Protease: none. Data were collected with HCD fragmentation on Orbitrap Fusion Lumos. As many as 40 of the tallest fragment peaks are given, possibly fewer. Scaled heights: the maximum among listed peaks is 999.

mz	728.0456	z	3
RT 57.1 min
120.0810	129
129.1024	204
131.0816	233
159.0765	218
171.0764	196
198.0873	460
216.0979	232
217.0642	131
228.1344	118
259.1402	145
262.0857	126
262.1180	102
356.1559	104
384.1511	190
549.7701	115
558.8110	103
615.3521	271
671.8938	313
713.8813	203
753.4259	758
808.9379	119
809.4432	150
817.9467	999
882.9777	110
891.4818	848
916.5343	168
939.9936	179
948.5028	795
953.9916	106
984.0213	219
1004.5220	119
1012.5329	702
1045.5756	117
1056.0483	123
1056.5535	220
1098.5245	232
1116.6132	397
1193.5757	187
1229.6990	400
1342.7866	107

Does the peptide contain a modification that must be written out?
The answer is no.

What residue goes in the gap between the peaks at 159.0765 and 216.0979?
Gap 57.0214: glycine (G), residue mass 57.0215.

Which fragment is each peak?
120.0810	imm(F)
131.0816	a2
159.0765	b2
198.0873	b3-H2O
216.0979	b3
262.1180	internal NF
384.1511	b5-NH3
558.8110	y10++
615.3521	y11++
671.8938	y12++
753.4259	y13++
808.9379	y14-H2O++
809.4432	y14-H2O++ isotope
817.9467	y14++
891.4818	y15++
916.5343	y8
939.9936	y16-NH3++
948.5028	y16++
984.0213	y17++
1012.5329	y18++
1045.5756	y9
1056.0483	y19++
1056.5535	y19++ isotope
1116.6132	y10
1229.6990	y11
1342.7866	y12

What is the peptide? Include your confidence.
ASGANFEYIIAEKRGKNNTV (99%)

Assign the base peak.
mz=817.9467; ion=y14++; description=the last 14 residues (EYIIAEKRGKNNTV), charge 2+